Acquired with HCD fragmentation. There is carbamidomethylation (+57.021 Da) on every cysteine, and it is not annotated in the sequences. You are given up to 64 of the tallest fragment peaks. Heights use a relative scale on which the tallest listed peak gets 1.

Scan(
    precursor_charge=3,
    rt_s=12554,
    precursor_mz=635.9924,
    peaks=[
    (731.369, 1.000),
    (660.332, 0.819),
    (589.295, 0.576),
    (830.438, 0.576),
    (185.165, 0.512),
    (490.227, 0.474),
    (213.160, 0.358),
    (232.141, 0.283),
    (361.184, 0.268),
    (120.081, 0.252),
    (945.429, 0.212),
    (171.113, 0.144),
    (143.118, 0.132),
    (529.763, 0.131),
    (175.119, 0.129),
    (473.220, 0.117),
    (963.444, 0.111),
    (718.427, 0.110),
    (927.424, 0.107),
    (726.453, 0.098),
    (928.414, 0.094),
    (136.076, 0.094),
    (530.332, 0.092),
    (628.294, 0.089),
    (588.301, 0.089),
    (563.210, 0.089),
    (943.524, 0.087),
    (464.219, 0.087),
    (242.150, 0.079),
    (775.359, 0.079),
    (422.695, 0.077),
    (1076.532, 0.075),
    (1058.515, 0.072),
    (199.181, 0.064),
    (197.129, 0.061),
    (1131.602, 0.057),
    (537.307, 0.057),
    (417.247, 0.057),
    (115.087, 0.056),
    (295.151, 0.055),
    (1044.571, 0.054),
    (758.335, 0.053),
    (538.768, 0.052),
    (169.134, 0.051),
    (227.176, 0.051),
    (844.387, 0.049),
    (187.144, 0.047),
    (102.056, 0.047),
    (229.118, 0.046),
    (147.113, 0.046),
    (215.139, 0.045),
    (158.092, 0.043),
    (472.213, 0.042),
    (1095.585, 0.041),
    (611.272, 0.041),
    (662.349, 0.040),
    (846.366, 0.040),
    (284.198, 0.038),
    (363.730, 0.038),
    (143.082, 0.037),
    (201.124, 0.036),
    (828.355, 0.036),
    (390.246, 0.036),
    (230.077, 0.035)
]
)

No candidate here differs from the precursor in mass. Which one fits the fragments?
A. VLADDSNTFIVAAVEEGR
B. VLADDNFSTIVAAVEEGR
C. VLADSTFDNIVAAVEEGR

Select B (VLADDNFSTIVAAVEEGR). Matched b and y ions per candidate: 14 for A, 18 for B and 14 for C.

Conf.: very strong
Peak labels: 102.06 [imm E], 115.09 [int(AA-CO)], 120.08 [imm F], 143.08 [int(AA)], 143.12 [int(VA-CO)], 158.09 [y1-NH3], 171.11 [int(VA)], 175.12 [y1], 185.17 [a2], 187.14 [int(TI-CO)], 197.13 [int(TI-H2O)], 201.12 [int(VE-CO)], 213.16 [b2], 215.14 [int(TI)], 229.12 [int(VE)], 230.08 [int(DN)], 232.14 [y2], 242.15 [int(VAA)], 284.20 [b3], 295.15 [y5^2], 361.18 [y3], 472.21 [y4-H2O], 490.23 [y4], 589.30 [y5], 611.27 [b6-NH3], 628.29 [b6], 660.33 [y6], 731.37 [y7], 758.34 [b7-NH3], 775.36 [b7], 830.44 [y8], 844.39 [b8-H2O], 943.52 [y9], 945.43 [b9-H2O], 963.44 [b9], 1044.57 [y10], 1058.52 [b10-H2O], 1076.53 [b10], 1131.60 [y11]